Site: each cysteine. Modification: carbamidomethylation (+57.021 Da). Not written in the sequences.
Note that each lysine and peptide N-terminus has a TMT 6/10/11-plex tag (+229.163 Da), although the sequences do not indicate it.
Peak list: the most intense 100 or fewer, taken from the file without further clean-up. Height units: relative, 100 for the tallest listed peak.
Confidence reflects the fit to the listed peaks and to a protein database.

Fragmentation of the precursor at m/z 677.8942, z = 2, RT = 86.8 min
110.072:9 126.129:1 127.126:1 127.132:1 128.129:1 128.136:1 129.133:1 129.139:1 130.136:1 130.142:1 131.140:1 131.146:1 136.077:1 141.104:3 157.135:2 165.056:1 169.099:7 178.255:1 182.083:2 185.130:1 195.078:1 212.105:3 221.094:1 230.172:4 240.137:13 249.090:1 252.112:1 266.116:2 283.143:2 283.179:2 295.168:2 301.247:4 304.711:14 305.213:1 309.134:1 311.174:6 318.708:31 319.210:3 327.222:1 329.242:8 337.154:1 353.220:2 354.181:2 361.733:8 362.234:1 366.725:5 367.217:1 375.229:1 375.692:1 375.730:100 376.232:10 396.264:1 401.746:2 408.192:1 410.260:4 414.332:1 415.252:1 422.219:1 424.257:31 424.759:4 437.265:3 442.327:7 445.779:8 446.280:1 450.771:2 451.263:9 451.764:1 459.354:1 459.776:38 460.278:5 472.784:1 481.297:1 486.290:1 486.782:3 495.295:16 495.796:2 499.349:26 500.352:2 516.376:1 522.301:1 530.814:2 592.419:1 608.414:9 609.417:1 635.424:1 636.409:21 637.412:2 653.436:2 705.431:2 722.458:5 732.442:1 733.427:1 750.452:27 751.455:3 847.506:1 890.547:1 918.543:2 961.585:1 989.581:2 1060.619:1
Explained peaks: y1+ at 182.083, y2+ at 295.168, b1+ at 329.242, b2+ at 442.327, b3+ at 499.349, b4+ at 636.409, b5+ at 750.452, b5++ at 375.730, b6+ at 847.506, b6++ at 424.257, b7+ at 918.543, b7++ at 459.776, b8+ at 989.581, b8++ at 495.295, b9+ at 1060.619, b9++ at 530.814, b5-H2O+ at 732.442, b5-NH3+ at 733.427, b5-H2O++ at 366.725, b5-NH3++ at 367.217, b6-H2O++ at 415.252, b7-H2O++ at 450.771, b7-NH3++ at 451.263, b8-H2O++ at 486.290, b8-NH3++ at 486.782, b9-NH3++ at 522.301, a1+ at 301.247, a2+ at 414.332, a4+ at 608.414, a5+ at 722.458, a7+ at 890.547, a8+ at 961.585, int PA-CO at 141.104, int AL-CO at 157.135, int PA at 169.099, int AL at 185.130, int NP at 212.105, int PAA at 240.137, int HN at 252.112, int NPA at 283.143, int GHN at 309.134, int PAAA at 311.174, int NPAA at 354.181, int LGHN at 422.219, H immonium at 110.072, Y immonium at 136.077, tag ion at 230.172, reporter at 126.129, reporter at 127.126, reporter at 127.132, reporter at 128.129, reporter at 128.136, reporter at 129.133, reporter at 129.139, reporter at 130.136, reporter at 130.142, reporter at 131.140, reporter at 131.146, b5++ iso1 at 376.232, b6++ iso1 at 424.759, b7-NH3++ iso1 at 451.764, b7++ iso1 at 460.278, b8++ iso1 at 495.796, b3+ iso1 at 500.352, a4+ iso1 at 609.417, b4+ iso1 at 637.412, b5+ iso1 at 751.455
Putative peptide: VLGHNPAAALY
Posterior probability: 0.99
Modified residues: only the fixed ones | Error: +9.6 ppm | Matched intensity: 81% | Backbone bonds with an ion: 10 of 10 | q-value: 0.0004 | Organism: Desulfitobacterium hafniense | Order not shown by the fragments: none

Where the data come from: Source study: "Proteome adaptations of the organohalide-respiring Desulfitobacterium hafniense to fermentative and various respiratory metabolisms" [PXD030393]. In terms of species, the sample is from Desulfitobacterium hafniense DCB-2. Conditions of this sample: strain: DCB-2; material: cells; extract: OFF-Gel peptide fraction; fraction: 09. The proteins were cleaved with trypsin. MS instrument: Orbitrap Fusion Lumos | fragmentation: HCD.